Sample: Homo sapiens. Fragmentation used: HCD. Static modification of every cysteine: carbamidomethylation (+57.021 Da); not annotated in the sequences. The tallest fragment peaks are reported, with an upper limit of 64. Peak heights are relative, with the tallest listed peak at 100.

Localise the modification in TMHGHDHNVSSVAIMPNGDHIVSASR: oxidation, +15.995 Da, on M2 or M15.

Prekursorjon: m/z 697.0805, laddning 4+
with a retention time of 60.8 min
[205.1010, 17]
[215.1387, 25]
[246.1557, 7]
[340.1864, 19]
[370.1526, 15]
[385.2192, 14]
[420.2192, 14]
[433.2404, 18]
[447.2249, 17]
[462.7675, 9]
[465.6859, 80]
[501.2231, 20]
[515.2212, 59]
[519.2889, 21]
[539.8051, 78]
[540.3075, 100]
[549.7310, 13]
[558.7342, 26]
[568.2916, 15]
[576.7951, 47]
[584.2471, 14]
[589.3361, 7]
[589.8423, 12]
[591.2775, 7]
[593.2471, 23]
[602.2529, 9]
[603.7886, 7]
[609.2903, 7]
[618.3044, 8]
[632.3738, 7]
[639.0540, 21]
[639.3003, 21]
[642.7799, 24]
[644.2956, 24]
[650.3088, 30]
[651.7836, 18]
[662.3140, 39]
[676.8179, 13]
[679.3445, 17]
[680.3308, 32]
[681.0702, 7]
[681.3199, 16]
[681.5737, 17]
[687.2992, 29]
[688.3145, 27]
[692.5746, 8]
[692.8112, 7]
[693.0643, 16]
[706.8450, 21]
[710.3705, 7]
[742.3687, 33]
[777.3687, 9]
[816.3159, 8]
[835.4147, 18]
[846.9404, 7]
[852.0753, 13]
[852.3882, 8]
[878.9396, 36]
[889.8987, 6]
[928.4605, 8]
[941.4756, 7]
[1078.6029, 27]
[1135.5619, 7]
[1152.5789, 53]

Modified at M15: TMHGHDHNVSSVAIM[Oxidation]PNGDHIVSASR. The observation of b8++ at 465.6859, b9++ at 515.2212 and y17++ at 878.9396 is consistent with M15 and inconsistent with M2.

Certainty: very strong
Interpreted peaks:
465.6859  b8++
515.2212  b9++
1152.5789  y11
576.7951  y11++
878.9396  y17++
742.3687  y14++
650.3088  y12++
687.2992  b13++
558.7342  b10++
642.7799  b12-H2O++
593.2471  b11-H2O++
639.0540  y24++++
519.2889  y5
706.8450  y13++
639.3003  y24++++ iso1
651.7836  b12++
835.4147  y16++
205.1010  a2
693.0643  p-NH3++++ iso1
370.1526  b3
420.2192  y4
385.2192  y7++
549.7310  b10-H2O++
602.2529  b11++
692.5746  p-H2O++++
816.3159  b7
928.4605  y18++
710.3705  y14-CH4SO++
846.9404  y17-CH4SO++
632.3738  y6
1135.5619  y11-NH3
692.8112  p-NH3++++
941.4756  y9